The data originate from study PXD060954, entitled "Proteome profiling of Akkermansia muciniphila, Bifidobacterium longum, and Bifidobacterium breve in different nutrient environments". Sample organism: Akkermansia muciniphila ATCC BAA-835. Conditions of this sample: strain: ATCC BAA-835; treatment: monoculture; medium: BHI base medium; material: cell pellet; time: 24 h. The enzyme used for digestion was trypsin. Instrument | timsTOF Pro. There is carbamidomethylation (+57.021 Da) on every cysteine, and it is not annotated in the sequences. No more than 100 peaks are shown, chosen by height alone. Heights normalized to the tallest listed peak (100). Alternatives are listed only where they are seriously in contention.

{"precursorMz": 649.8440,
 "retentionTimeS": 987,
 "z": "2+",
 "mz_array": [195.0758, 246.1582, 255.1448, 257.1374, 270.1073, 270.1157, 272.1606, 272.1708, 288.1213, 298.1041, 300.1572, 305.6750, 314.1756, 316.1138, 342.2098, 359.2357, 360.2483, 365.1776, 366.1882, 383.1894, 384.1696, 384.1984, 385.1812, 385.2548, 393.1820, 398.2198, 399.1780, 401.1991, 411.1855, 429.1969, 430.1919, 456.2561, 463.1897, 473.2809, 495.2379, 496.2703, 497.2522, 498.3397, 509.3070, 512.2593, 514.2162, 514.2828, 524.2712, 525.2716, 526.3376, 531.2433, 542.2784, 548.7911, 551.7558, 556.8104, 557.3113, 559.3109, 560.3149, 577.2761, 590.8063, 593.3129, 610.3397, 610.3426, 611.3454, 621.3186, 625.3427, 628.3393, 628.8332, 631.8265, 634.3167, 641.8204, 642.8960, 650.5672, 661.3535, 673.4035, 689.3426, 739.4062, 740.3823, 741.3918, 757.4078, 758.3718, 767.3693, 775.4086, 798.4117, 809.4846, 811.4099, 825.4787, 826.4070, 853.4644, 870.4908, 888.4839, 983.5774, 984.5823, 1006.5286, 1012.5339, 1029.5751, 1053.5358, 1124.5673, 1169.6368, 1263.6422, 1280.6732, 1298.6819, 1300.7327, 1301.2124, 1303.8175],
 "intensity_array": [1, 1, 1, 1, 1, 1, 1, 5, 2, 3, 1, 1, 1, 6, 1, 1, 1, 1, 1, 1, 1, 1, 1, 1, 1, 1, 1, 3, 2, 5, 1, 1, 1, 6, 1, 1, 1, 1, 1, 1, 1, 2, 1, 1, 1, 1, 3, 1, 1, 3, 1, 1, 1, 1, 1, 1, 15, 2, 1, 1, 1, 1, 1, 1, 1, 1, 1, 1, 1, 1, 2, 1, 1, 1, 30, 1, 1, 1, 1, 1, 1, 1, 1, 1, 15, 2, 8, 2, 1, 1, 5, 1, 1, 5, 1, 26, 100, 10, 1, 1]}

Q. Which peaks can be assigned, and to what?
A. y2 at 246.1582, a3 at 288.1213, b3-H2O at 298.1041, y5 2+ at 305.6750, b3 at 316.1138, y3-NH3 at 342.2098, y3 at 359.2357, internal-IFH at 398.2198, internal-FHN at 399.1780, a4 at 401.1991, b4-H2O at 411.1855, b4 at 429.1969, y4-NH3 at 456.2561, y4 at 473.2809, internal-IFHN at 512.2593, a5 at 514.2828, b5-H2O at 524.2712, b5 at 542.2784, y9 2+ at 556.8104, y9 2+ iso1 at 557.3113, y5-NH3 at 593.3129, y5 at 610.3426, y5 iso1 at 611.3454, a6 at 661.3535, b6 at 689.3426, y6-NH3 at 740.3823, y6-NH3 iso1 at 741.3918, y6 at 757.4078, a7 at 798.4117, b7 at 826.4070, y7-NH3 at 853.4644, y7 at 870.4908, y8 at 983.5774, y8 iso1 at 984.5823, b9 at 1053.5358, b10 at 1124.5673, y10 at 1169.6368, precursor at 1298.6819

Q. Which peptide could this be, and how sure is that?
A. EGELIFHNLAR (confidence 0.99)

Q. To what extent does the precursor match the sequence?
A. That is an error of -3.4 ppm, since the calculated m/z is 649.8462.

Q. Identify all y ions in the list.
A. y2, y3, y4, y5, y6, y7, y8, y9 and y10.

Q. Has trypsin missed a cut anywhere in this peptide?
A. Zero missed sites.